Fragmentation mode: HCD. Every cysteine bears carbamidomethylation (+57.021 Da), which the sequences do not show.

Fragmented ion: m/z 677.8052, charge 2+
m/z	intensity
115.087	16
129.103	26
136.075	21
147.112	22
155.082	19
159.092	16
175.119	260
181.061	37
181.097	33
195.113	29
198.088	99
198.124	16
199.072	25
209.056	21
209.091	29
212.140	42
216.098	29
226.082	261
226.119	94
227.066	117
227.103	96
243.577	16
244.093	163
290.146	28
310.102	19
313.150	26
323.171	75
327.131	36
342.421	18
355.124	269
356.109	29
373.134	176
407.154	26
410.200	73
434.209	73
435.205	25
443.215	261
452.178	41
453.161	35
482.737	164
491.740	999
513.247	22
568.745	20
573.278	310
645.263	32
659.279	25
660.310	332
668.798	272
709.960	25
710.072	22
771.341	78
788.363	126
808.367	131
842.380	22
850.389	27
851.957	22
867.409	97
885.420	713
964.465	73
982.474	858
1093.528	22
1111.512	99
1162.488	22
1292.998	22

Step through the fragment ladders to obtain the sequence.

The neutral mass is 1353.596 Da for the 2+ precursor at m/z 677.8052.

We read the y series from the C-terminus, starting from water plus a proton (19.018):
y1 175.119: +156.101 = R
y2 290.146: +115.027 = D
y4 573.278: +283.132 = a gap that fits P + W (order open)
y5 660.310: +87.032 = S
y6 788.363: +128.053 = Q
y7 885.420: +97.057 = P
y8 982.474: +97.054 = P
y9 1111.512: +129.038 = E
Subtracting the last y ion from MH+: 243.09 = a gap that fits D + Q, or E + N, or G + W (order open)

b ladder, starting at 1.007 for a proton, read from the N-terminus:
b2 244.093: +243.086 = a gap that fits D + Q, or E + N, or G + W (order open)
b3 373.134: +129.041 = E

These singly charged ions give only part of the sequence: [243.086 Da]EPPQS[283.132 Da]DR.

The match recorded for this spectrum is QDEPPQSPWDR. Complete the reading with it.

QD accounts for the 243.086 gap (calc. 243.086).
PW accounts for the 283.132 gap (calc. 283.132).
The whole peptide comes to 1353.595 Da, against 1353.596 measured.

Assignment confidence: 0.99
Labelled peaks: 175.119 [y1] | 290.146 [y2] | 573.278 [y4] | 660.310 [y5] | 788.363 [y6] | 885.420 [y7] | 443.215 [y7 2+] | 982.474 [y8] | 491.740 [y8 2+] | 1111.512 [y9] | 244.093 [b2] | 373.134 [b3] | 771.341 [y6-NH3] | 867.409 [y7-H2O] | 434.209 [y7-H2O 2+] | 964.465 [y8-H2O] | 482.737 [y8-H2O 2+] | 226.082 [b2-H2O] | 227.066 [b2-NH3] | 355.124 [b3-H2O] | 356.109 [b3-NH3] | 452.178 [b4-H2O] | 453.161 [b4-NH3] | 1162.488 [b10-H2O] | 216.098 [a2] | 668.798 [precursor-H2O 2+] | 195.113 [int PP] | 198.124 [int PQ-CO] | 209.091 [int EP-H2O] | 226.119 [int PQ] | 227.103 [int EP] | 313.150 [int PQS] | 323.171 [int PPQ] | 410.200 [int PPQS] | 159.092 [immonium W]